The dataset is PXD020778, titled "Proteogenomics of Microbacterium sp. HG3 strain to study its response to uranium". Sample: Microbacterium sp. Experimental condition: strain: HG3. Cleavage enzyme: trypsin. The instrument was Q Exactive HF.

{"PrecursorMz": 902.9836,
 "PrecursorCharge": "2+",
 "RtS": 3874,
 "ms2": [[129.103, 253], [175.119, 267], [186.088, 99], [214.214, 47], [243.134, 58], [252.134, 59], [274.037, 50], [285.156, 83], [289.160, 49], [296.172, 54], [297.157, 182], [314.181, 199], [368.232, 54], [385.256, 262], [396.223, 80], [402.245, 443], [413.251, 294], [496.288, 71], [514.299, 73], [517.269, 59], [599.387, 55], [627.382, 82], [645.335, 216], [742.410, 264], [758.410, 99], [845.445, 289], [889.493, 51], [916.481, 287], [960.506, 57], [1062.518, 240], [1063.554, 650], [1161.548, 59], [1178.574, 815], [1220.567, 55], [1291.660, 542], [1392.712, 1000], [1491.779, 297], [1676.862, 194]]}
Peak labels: y1 +R (175.119), y2 +N (289.160), y3 +L (402.245), y4 +D (517.269), y5 +Q (645.335), y6 +I (758.410), y7 +S (845.445), y8 +A (916.481), y9 +F (1063.554), y10 +D (1178.574), y11 +I (1291.660), y12 +T (1392.712), y13 +V (1491.779), y15 +GQ (1676.862), b3 +KGQ (314.181), b4 +V (413.251), b5 +T (514.299), b6 +I (627.382), b7 +D (742.410), b9 +FA (960.506), y10-NH3 (1161.548), b3-H2O (296.172), b3-NH3 (297.157), b4-NH3 (396.223), b5-H2O (496.288), a4 (385.256), a6 (599.387), internal GQ (186.088), internal GQV (285.156)
Peptide matches:
1. KGQVTIDFASIQDLNR, 99%
Chemical formula: C78H129N23O26
Theoretical neutral mass: 1803.9479 Da
Share of listed intensity explained: 89%
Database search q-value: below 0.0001
Neutral mass: 1803.953 Da